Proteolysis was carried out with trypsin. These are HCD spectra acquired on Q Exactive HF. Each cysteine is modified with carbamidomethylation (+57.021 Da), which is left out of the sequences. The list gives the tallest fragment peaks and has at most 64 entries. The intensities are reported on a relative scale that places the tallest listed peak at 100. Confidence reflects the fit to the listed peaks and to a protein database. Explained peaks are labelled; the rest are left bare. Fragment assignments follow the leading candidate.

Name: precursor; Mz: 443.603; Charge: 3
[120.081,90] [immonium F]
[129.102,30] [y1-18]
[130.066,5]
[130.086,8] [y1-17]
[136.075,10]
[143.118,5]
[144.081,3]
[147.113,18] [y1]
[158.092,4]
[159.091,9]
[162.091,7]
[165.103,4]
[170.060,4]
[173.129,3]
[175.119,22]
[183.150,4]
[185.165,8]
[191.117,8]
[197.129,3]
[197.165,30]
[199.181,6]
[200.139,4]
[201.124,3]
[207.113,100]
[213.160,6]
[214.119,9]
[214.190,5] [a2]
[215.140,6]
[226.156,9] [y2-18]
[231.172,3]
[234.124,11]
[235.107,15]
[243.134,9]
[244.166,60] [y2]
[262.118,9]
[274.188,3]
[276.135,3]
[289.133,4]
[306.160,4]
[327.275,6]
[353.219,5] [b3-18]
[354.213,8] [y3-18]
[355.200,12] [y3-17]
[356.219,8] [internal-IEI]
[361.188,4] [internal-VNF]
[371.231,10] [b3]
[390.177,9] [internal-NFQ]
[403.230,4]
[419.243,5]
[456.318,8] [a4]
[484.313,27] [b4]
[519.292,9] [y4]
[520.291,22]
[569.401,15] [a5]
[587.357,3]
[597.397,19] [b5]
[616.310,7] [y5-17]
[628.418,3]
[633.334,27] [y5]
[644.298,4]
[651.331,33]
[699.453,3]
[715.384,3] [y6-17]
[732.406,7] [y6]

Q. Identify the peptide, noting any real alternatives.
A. KIEILVNFQPK (confident, 99%)

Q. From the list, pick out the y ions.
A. y1, y2, y4, y5 and y6.

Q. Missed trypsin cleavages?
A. 1 found, after K1.

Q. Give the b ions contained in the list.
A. b3, b4 and b5.

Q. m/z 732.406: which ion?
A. The peak at m/z 732.406 comes from y6, that is, the last 6 residues (VNFQPK), charge 1+.